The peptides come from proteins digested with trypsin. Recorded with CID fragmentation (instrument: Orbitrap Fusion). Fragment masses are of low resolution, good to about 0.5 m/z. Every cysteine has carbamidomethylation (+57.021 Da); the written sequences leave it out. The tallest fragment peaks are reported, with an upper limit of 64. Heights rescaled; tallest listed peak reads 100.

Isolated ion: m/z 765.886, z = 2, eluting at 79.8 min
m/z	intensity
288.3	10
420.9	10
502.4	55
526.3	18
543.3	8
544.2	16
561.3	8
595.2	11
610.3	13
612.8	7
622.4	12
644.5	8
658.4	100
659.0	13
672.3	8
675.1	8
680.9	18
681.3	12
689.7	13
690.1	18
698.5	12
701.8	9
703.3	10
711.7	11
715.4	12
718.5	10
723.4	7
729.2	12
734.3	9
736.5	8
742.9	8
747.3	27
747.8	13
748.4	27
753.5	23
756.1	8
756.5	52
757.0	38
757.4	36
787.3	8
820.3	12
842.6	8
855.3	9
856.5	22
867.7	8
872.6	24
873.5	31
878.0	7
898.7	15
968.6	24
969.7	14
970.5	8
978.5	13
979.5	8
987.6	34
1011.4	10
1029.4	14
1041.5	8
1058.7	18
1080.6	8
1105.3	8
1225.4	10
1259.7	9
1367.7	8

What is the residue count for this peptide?
Length: 15 residues.

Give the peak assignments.
288.3	y2
502.4	y4
526.3	b6-H2O
544.2	b6
658.4	y6
680.9	y13++
757.0	prec-H2O++
855.3	b9-H2O
856.5	b9-NH3
872.6	y8
873.5	b9
970.5	y9-NH3
987.6	y9
1011.4	b11-H2O
1029.4	b11
1041.5	y10-NH3
1058.7	y10
1225.4	b13-H2O
1259.7	y12

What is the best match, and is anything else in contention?
  GITNSADDVGVDVLR - 99%